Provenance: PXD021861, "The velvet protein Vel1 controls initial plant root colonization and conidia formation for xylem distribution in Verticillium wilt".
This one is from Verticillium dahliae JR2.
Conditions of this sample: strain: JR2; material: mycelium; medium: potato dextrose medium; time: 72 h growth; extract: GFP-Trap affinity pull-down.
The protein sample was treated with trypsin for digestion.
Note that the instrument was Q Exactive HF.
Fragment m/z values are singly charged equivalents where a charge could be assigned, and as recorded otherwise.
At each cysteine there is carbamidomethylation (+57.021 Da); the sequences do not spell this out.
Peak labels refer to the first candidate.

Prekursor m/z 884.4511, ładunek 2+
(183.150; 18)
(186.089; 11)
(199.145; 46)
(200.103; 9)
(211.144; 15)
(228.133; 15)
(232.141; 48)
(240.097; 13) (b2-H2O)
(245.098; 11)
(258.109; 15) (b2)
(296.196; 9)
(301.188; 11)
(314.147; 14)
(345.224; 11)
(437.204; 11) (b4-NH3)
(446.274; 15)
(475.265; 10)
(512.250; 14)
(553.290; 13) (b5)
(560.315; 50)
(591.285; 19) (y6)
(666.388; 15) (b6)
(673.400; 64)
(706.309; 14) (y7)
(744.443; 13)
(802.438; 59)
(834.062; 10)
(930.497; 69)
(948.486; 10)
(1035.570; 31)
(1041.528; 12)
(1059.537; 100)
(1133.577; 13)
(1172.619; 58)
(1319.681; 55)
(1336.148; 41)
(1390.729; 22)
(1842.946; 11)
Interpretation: QEPVVLPLWDPM[Oxidation]GSLA
Certainty: 0.90
Formula: C81H126N18O24S | Calculated monoisotopic mass: 1766.8913 Da | Precursor error: -2.1 ppm | Explained intensity: 10% | Bond coverage: 5 of 15 | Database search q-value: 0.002 | Measured neutral mass: 1766.888 Da | Order not fixed by the main ion series: Q1-E2, P3-V5, P7-W9, P11-A16